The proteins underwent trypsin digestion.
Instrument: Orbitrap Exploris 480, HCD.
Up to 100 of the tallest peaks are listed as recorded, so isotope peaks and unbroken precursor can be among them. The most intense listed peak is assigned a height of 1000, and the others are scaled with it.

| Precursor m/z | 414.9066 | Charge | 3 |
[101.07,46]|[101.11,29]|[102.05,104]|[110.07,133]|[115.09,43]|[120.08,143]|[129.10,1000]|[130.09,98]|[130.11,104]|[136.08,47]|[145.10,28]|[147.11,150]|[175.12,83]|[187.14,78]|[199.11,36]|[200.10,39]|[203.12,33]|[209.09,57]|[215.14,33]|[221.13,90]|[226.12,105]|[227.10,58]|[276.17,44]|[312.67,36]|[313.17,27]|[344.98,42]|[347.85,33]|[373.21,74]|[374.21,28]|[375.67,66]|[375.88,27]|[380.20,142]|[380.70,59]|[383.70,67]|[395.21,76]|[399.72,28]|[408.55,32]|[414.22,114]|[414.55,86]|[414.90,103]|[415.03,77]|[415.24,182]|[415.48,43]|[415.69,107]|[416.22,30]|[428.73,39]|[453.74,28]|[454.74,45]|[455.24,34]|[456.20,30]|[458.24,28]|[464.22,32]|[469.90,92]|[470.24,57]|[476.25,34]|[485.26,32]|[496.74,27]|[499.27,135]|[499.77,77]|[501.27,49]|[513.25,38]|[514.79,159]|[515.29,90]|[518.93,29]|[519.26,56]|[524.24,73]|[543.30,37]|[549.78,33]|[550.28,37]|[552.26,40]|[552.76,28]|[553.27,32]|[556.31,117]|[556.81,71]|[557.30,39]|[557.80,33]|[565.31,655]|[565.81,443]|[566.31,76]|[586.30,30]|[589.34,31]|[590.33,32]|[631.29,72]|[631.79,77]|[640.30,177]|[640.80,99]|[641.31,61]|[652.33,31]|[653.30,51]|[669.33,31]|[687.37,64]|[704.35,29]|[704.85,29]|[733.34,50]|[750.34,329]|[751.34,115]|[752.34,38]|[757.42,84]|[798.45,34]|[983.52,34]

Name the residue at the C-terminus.
K = lysine.

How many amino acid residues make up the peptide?
Residues: 10.

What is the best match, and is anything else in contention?
ITIREEKPEK
P(correct): 0.99
Alternative assignments: none

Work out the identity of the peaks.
[(101.11, "K immonium"), (102.05, "E immonium"), (129.10, "y_1-H2O"), (130.09, "y_1-NH3"), (130.11, "y_1-H2O isotope"), (147.11, "y_1"), (187.14, "a_2"), (215.14, "b_2"), (373.21, "y_3"), (374.21, "y_3 isotope"), (380.20, "y_6 2+"), (380.70, "y_6 2+ isotope"), (414.90, "parent 3+"), (458.24, "y_7 2+"), (514.79, "y_8 2+"), (515.29, "y_8 2+ isotope"), (556.31, "y_9-H2O 2+"), (556.81, "y_9-H2O 2+ isotope"), (565.31, "y_9 2+"), (565.81, "y_9 2+ isotope"), (566.31, "y_9 2+ 2nd isotope")]

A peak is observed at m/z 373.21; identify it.
What appears at m/z 373.21 is y_3, namely the last 3 residues (PEK), charge 1+.